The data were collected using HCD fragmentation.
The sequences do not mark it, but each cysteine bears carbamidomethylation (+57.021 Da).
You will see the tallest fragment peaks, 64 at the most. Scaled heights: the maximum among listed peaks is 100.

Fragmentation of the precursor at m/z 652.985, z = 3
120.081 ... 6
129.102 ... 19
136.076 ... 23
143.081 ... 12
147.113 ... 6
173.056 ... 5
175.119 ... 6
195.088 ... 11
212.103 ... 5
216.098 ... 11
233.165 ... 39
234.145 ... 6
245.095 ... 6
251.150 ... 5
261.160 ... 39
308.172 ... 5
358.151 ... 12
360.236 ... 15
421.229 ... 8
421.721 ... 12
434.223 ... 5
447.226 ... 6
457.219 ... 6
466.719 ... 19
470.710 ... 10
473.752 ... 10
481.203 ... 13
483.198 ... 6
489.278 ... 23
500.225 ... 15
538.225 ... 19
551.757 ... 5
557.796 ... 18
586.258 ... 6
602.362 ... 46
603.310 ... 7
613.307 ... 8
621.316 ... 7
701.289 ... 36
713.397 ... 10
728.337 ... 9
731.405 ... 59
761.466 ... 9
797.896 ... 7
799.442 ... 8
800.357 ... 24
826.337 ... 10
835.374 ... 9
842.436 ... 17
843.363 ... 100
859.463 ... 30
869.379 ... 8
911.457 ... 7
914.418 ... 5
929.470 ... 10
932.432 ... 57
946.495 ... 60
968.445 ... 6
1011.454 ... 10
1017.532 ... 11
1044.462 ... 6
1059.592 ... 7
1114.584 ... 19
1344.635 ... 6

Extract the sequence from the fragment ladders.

A neutral mass of 1955.933 Da follows from the precursor at m/z 652.985 with charge 3+.

y ions: C-terminus first, starting mass water plus a proton (19.018):
y1 147.113: +128.095 = K
y3 360.236: +213.123 = a gap, perhaps G + R, or N + V
y4 489.278: +129.042 = E
y5 602.362: +113.084 = L/I
y6 731.405: +129.043 = E
y7 859.463: +128.058 = Q
y8 946.495: +87.032 = S
y9 1017.532: +71.037 = A
y10 1114.584: +97.052 = P
y12 1344.635: +230.051 = perhaps D + D
Interval from the last y ion to the full peptide (MH+): 612.31 = unidentified residues

b series from the N-terminal end, starting value H+ (1.007):
b? 143.081: +142.074 = perhaps A + A
b? 500.225: +357.144 = unidentified residues
b? 613.307: +113.082 = L/I
b? 728.337: +115.030 = D
b? 843.363: +115.026 = D
b? 1011.454: +168.091 = a gap, perhaps A + P

Combined: [gap 142.074][gap 357.144]LDDPASQELE[gap 213.123]K. These steps give only the mass of each gap. Mass does not tell L from I, so L stands for either.

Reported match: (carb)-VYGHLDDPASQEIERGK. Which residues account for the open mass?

142.074 Da is (carb)-V, whose residues add up to 142.074.
357.144 Da is YGH, whose residues add up to 357.144.
213.123 Da is RG, whose residues add up to 213.123.
The peptide's calculated mass is 1955.934 Da.

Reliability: very strong, 99%
Peaks accounted for: 843.363 b7+; 946.495 y8+; 731.405 y6+; 602.362 y5+; 859.463 y7+; 489.278 y4+; 136.076 immonium Y; 1114.584 y10+; 129.102 y1-H2O+; 557.796 y10++; 842.436 y7-NH3+; 500.225 b4+; 360.236 y3+; 481.203 HLDD internal; 421.721 y7-NH3++; 358.151 YGH internal; 143.081 b1+; 195.088 GH internal; 216.098 SQ internal; 1017.532 y9+; 929.470 y8-NH3+; 473.752 y8++; 1011.454 b9+; 713.397 y6-H2O+; 470.710 b8++; 728.337 b6+; 613.307 b5+; 421.229 y7-H2O++; 797.896 y14++; 1344.635 y12+; 147.113 y1+; 251.150 HL internal; 308.172 GHL internal